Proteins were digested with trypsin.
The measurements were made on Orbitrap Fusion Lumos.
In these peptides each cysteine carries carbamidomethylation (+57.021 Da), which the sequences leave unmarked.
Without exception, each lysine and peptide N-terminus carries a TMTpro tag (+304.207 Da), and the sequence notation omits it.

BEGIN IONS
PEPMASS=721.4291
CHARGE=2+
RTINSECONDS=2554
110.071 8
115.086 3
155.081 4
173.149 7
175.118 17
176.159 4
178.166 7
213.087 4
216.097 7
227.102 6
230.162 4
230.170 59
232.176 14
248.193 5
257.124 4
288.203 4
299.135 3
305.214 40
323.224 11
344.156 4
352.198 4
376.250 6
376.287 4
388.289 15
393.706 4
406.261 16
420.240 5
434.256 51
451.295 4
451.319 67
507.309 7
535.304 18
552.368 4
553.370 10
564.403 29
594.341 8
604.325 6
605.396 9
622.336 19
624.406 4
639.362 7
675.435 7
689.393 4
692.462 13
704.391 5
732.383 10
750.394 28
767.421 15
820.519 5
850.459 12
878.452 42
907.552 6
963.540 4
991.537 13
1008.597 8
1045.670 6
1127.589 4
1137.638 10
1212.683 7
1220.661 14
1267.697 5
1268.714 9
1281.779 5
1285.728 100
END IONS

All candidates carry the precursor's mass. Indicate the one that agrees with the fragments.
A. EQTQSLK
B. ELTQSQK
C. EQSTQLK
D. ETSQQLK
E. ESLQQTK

D: ETSQQLK. Match counts for b and y ions: 6 for A, 4 for B, 8 for C, 12 for D and 5 for E.

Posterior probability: 95%
Ions assigned: SQ internal 216.097, QQ internal 257.124, tag ion 305.214, SQQ internal 344.156, a1 406.261, b1 434.256, y1 451.319, a2 507.309, b2 535.304, y2 564.403, a3 594.341, b3-H2O 604.325, b3 622.336, y3-NH3 675.435, y3 692.462, b4-H2O 732.383, b4 750.394, y4 820.519, a5 850.459, b5 878.452, y5 907.552, a6 963.540, b6 991.537, y6 1008.597